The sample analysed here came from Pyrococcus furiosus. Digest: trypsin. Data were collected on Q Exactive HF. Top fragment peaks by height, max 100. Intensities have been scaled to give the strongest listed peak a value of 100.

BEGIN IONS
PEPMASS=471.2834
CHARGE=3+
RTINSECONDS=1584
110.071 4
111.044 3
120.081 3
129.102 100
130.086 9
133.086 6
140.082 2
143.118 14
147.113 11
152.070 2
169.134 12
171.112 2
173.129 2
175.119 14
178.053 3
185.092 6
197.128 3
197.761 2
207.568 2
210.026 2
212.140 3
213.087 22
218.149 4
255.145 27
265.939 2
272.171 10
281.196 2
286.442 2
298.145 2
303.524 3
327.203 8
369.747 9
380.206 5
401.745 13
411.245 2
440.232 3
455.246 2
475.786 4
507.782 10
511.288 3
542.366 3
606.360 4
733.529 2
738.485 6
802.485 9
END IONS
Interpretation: VKGLPDPVKM[Oxidation]IAK [90%]
Modifications: oxidation on M10
Explained intensity: 50%
Protein: DUF655 domain-containing protein (PFDSM3638_09365, A0A5C0XXH2)
Protein positions: 169-181
Organism: Pyrococcus furiosus
Observed mass: 1410.828 Da
Order taken from the database: V1-L4, P5-D6, P7-V8, K9-I11
Peaks accounted for: 129.102 -> y1-H2O, 130.086 -> y1-NH3, 147.113 -> y1, 218.149 -> y2, 369.747 -> y7-CH4SO^2+, 401.745 -> y7^2+, 475.786 -> y9-CH4SO^2+, 507.782 -> y9^2+, 542.366 -> y5-CH4SO, 606.360 -> y5, 738.485 -> y7-CH4SO, 802.485 -> y7